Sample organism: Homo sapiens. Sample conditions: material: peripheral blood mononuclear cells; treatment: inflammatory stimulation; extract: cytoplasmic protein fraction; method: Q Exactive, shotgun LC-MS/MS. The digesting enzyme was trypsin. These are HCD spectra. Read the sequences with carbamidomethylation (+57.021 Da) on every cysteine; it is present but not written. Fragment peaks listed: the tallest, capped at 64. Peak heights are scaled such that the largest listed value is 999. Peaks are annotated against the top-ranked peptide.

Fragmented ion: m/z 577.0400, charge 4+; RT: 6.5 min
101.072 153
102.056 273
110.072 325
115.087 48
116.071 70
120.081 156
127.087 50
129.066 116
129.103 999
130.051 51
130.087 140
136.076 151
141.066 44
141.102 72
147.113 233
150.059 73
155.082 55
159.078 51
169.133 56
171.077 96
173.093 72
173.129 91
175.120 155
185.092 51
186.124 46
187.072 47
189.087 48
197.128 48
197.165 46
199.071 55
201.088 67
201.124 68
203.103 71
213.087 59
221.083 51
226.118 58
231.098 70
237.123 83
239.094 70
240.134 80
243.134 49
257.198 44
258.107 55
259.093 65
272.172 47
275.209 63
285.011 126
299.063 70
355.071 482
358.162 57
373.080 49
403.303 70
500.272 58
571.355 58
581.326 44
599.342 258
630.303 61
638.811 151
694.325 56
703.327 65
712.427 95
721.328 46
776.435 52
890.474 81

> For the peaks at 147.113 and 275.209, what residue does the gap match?
They sit 128.096 apart, and that matches lysine (K) (residue mass 128.095).

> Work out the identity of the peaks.
y1: 147.11
y2: 275.21
y3: 403.30
y7: 776.44
y8: 890.47
y12^2: 638.81
y13^2: 703.33
b4: 500.27
b5: 599.34
b6: 712.43
y1-H2O: 129.10
y1-NH3: 130.09
y2-H2O: 257.20
y12-NH3^2: 630.30
y13-H2O^2: 694.33
b5-H2O: 581.33
internal-EGA: 258.11
internal-EEV: 358.16
imm(E): 102.06

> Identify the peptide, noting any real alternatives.
KLEEVLSTEGAEENGNSDKKK
Probability correct: 0.90